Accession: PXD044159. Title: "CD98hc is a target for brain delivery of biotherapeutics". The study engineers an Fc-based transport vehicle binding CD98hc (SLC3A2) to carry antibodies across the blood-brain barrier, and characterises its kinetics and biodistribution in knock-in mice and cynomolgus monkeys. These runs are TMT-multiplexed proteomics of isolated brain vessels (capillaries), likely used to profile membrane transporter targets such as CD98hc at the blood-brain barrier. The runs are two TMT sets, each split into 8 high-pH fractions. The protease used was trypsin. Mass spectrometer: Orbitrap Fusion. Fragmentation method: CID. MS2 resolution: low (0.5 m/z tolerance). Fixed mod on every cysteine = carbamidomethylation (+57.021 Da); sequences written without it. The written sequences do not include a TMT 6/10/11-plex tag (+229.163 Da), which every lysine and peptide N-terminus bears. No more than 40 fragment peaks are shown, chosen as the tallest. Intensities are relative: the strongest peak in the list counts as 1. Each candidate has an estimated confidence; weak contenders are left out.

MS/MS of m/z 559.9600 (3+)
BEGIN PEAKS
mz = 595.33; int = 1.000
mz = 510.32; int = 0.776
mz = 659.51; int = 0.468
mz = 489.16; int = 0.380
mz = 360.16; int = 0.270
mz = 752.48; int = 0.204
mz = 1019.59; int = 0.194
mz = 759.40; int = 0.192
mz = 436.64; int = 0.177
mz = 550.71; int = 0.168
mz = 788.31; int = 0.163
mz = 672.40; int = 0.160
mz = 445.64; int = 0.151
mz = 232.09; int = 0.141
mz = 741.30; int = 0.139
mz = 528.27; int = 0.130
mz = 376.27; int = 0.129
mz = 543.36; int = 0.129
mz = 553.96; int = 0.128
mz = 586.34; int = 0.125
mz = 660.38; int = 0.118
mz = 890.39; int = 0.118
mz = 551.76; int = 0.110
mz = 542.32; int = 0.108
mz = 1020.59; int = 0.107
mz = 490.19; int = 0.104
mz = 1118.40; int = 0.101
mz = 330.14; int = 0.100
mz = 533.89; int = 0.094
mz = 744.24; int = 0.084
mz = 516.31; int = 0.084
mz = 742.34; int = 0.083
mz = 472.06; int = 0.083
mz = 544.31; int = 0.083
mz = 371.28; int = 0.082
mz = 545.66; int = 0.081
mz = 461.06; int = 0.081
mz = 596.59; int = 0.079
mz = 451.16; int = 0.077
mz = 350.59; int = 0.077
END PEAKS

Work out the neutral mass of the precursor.
Applying (m/z − 1.00728) × 3 yields 1676.858 Da.

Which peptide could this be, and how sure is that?
ISEISMEVAEQGR [99%]

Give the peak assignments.
mz,ion
232.09,y2
360.16,y3
489.16,y4
330.14,y6²⁺
788.31,y7
672.40,b4
759.40,b5
890.39,b6
445.64,b6²⁺
1019.59,b7
510.32,b7²⁺
595.33,b9²⁺
752.48,b12²⁺
451.16,y8-H2O²⁺
741.30,b5-H2O
586.34,b9-H2O²⁺
553.96,p-H2O³⁺
490.19,y4 isotope
742.34,b5-H2O isotope
1020.59,b7 isotope

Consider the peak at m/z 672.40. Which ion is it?
m/z 672.40 is identified as b4, representing the first 4 residues (ISEI), charge 1+.

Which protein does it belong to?
Laminin subunit alpha-2 (LAMA2, P24043), residues 1354 to 1366.